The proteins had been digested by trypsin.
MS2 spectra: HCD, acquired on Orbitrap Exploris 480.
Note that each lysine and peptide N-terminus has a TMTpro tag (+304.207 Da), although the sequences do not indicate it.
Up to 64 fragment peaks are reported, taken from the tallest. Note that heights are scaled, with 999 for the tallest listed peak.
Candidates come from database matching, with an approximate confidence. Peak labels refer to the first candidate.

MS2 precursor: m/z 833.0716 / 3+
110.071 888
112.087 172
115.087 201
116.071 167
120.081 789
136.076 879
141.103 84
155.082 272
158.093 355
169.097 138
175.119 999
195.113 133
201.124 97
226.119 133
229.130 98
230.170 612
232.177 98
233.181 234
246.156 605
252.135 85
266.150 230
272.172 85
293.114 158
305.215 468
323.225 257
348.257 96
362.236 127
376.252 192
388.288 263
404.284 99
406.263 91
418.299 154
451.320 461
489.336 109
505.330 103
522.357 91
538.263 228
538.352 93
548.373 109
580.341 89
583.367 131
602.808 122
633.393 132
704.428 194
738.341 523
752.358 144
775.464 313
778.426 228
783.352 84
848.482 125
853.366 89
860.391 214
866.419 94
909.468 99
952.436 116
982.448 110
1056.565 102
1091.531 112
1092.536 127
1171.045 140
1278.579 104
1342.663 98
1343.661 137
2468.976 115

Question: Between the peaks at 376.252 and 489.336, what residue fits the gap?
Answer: The gap equals 113.084 and corresponds to leucine or isoleucine (L/I), which has a residue mass of 113.084.

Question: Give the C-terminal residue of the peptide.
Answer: That is arginine (R).

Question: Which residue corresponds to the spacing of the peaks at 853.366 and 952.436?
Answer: The gap is 99.070, which matches valine (V), residue mass 99.068.

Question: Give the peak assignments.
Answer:
112.09,imm R-NH3
120.08,imm F
136.08,imm Y
158.09,y1-NH3
175.12,y1
201.12,IS internal
229.13,y2-NH3
246.16,y2
293.11,EY internal
305.22,tag ion
348.26,a1
376.25,b1
489.34,b2
538.26,y4
548.37,a3
738.34,y6
778.43,b5
853.37,y7
860.39,y14++
909.47,b6
952.44,y8

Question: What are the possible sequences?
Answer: AISSDMFFGREVDAEYEAR
Match confidence: 99%

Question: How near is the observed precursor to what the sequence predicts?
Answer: Theory gives m/z 833.0711; the error is then +0.6 ppm.

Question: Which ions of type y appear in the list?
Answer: y1, y2, y4, y6, y7, y8 and y14.

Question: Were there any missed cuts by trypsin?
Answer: The enzyme failed to cut after R10, giving a count of 1.